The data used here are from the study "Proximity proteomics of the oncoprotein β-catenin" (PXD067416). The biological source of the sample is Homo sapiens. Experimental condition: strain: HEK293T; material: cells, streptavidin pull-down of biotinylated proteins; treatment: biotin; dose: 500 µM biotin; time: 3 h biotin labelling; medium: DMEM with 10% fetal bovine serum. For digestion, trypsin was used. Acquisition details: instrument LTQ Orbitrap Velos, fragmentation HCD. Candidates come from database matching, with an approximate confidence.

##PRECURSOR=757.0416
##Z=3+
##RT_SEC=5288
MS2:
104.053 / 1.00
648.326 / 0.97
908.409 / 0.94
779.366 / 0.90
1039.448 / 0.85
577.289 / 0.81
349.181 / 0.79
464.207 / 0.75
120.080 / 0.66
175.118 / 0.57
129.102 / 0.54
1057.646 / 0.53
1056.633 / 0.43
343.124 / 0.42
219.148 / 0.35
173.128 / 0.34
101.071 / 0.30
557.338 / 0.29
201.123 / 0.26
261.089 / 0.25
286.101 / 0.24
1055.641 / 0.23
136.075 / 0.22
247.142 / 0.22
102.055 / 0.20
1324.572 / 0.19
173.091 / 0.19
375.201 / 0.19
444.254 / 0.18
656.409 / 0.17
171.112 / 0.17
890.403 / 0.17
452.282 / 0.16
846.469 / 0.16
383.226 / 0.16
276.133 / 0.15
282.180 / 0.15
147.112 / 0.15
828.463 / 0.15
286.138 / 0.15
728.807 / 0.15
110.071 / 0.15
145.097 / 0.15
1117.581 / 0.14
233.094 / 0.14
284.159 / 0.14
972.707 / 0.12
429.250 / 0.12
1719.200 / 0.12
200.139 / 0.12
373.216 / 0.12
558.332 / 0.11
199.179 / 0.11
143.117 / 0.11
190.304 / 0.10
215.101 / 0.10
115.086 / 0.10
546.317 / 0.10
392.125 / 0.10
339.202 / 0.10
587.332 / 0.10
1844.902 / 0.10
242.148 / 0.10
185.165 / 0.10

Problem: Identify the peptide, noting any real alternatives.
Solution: VFQSLSLAVDGLMEMALDSSR (prob. 0.99)

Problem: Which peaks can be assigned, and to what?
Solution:
* 175.12 = y1
* 349.18 = y3
* 464.21 = y4
* 577.29 = y5
* 648.33 = y6
* 779.37 = y7
* 908.41 = y8
* 1039.45 = y9
* 1324.57 = y12
* 247.14 = b2
* 375.20 = b3
* 846.47 = b8
* 1117.58 = b11
* 890.40 = y8-H2O
* 828.46 = b8-H2O
* 219.15 = a2
* 143.12 = internal AV-CO
* 171.11 = internal AV
* 173.13 = internal SL-CO
* 201.12 = internal SL
* 215.10 = internal VD
* 233.09 = internal ME-CO
* 261.09 = internal ME
* 276.13 = internal FQ
* 286.14 = internal AVD
* 392.13 = internal MEM
* 101.07 = immonium Q
* 102.06 = immonium E
* 104.05 = immonium M
* 120.08 = immonium F

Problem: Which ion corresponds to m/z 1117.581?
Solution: That's b11 at m/z 1117.581, in other words the first 11 residues (VFQSLSLAVDG), charge 1+.

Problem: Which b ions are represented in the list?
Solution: b2, b3, b8 and b11.

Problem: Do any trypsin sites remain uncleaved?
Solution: Missed cleavages: none.

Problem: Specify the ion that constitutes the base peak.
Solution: m/z: 104.053 | Ion: immonium M | Description: the immonium ion of methionine